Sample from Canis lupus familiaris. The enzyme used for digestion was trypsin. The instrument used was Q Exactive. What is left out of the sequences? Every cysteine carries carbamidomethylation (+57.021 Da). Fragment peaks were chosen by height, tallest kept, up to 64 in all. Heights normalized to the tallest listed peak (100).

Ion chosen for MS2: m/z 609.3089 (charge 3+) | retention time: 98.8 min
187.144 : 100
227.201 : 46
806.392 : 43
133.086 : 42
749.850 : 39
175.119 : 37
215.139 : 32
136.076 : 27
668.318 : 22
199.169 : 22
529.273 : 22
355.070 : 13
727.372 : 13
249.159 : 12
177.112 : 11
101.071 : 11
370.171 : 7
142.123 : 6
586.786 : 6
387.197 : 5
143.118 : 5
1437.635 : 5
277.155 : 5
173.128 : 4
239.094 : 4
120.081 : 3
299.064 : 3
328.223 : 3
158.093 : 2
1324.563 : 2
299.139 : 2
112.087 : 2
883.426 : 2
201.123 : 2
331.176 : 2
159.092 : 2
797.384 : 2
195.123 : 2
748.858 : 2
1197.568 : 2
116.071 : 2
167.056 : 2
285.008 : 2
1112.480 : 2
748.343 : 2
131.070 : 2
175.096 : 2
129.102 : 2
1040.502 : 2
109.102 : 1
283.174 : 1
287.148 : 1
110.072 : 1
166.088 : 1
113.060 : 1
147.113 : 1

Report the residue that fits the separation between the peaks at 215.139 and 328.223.
A gap of 113.084 fits leucine or isoleucine (L/I), residue mass 113.084.

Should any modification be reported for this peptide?
No, nothing to report.

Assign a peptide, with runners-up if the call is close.
TIIYYDSSRPSGVPDR [0.99]

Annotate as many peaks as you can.
a2 = 187.14; y14++ = 806.39; y13++ = 749.85; y1 = 175.12; b2 = 215.14; Imm-Y = 136.08; y12++ = 668.32; y10++ = 529.27; y7 = 727.37; int. IY-CO = 249.16; y3-NH3 = 370.17; y11++ = 586.79; y3 = 387.20; int. IY = 277.16; b3 = 328.22; y1-NH3 = 158.09; Imm-R-NH3 = 112.09; y14-H2O++ = 797.38

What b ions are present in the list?
b2 and b3.

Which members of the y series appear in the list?
y1, y3, y7, y10, y11, y12, y13 and y14.

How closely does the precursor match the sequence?
The mass error is +2.3 ppm, as the calculated m/z is 609.3075.

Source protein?
Ig-like domain-containing protein (A0A8C0Z0C7), residues 65 to 80 (not unique: other genes encoding it, 3).